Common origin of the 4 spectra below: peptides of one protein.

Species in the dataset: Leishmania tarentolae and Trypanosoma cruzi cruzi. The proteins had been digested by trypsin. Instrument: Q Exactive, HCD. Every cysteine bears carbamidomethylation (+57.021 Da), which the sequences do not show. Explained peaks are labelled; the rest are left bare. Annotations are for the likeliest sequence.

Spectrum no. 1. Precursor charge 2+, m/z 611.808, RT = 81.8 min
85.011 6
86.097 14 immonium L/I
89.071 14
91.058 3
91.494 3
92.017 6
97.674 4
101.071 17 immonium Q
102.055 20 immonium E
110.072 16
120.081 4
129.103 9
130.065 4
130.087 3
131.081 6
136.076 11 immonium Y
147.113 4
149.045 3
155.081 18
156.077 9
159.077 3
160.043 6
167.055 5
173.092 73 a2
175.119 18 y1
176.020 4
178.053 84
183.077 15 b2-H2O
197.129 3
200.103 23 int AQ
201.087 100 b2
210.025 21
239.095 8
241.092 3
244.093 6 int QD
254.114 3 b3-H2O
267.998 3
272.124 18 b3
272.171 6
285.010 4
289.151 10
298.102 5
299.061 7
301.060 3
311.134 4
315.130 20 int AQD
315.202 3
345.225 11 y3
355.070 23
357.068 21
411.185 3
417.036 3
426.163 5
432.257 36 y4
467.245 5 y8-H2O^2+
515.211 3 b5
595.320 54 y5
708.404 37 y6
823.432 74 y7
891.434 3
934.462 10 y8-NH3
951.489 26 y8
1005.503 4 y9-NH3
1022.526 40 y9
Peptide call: AEAQDLYSGLR, probability 99%

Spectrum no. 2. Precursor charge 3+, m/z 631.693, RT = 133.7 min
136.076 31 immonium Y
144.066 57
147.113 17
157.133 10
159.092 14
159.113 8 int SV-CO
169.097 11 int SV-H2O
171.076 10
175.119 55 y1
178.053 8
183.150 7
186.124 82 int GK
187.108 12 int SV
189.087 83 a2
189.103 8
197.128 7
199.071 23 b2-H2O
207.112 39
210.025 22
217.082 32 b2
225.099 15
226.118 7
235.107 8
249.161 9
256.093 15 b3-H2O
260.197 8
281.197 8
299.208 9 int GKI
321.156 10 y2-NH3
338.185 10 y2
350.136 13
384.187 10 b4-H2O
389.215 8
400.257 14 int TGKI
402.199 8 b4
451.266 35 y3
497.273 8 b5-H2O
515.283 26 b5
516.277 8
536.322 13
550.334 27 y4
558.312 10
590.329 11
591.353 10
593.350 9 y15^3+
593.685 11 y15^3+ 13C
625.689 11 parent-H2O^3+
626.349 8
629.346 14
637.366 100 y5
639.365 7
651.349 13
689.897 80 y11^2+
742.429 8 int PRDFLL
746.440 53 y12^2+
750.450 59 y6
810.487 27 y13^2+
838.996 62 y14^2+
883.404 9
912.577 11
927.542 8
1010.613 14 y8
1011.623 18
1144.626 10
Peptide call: DTGKIPRDFLLSVLYR, probability 99%

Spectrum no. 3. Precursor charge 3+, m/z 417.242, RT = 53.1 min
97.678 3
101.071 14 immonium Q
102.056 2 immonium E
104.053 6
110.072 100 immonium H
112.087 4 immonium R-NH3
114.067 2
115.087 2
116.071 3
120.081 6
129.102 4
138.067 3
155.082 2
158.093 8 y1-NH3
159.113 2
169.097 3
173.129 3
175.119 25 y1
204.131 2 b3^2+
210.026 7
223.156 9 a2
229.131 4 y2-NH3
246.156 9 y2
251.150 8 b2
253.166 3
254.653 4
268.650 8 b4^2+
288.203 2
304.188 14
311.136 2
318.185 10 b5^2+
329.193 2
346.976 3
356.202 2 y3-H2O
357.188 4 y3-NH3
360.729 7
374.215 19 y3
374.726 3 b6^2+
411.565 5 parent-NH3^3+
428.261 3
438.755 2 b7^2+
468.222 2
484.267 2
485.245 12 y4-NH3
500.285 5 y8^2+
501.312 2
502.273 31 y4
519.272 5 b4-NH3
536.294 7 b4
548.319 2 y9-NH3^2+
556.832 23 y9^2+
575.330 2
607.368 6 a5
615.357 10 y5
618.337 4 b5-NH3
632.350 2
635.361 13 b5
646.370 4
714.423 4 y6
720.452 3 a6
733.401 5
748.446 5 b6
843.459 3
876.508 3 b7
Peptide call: HLREVLQQAR, probability 99%

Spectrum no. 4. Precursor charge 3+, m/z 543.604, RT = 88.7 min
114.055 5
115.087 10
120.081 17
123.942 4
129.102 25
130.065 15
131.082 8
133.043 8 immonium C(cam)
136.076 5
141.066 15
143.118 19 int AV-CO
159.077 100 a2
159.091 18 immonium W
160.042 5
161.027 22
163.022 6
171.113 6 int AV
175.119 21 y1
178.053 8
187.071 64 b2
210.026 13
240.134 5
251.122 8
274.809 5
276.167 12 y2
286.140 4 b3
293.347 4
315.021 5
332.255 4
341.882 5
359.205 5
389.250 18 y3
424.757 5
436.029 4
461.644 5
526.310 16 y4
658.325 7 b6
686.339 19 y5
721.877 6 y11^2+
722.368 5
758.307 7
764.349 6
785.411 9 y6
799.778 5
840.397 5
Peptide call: DAVTDRWVCHLTR, probability 99%

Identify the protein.
Uncharacterized protein (LtaPh_3001100, A0A640KMV1, Leishmania tarentolae).

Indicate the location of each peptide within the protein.
DTGKIPRDFLLSVLYR (54-69), HLREVLQQAR (95-104), DAVTDRWVCHLTR (114-126), AEAQDLYSGLR (140-150).

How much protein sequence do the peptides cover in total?
Of 240 residues, they cover 50 (21%).